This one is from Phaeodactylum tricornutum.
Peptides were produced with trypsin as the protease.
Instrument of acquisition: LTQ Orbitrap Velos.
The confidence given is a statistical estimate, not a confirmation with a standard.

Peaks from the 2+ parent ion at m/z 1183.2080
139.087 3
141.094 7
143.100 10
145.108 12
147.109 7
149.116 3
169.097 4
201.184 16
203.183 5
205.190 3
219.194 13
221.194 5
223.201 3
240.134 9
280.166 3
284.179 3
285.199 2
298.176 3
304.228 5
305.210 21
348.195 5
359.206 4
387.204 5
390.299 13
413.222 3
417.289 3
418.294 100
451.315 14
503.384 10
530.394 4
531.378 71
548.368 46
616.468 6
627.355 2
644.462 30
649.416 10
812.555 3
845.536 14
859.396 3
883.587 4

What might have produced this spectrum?
[iTRAQ8plex]-IIIPAAFSNTSTPVTPK[iTRAQ8plex], probability 99%

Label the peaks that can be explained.
ion	m/z
y1	451.315
y2	548.368
y3	649.416
y5	845.536
b1	418.294
b2	531.378
b3	644.462
b5	812.555
b6	883.587
a1	390.299
a2	503.384
a3	616.468
internal PA	169.097
internal PAA	240.134
internal TPV-H2O	280.166
internal TPV	298.176
cleaved tag	305.210

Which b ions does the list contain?
b1, b2, b3, b5 and b6.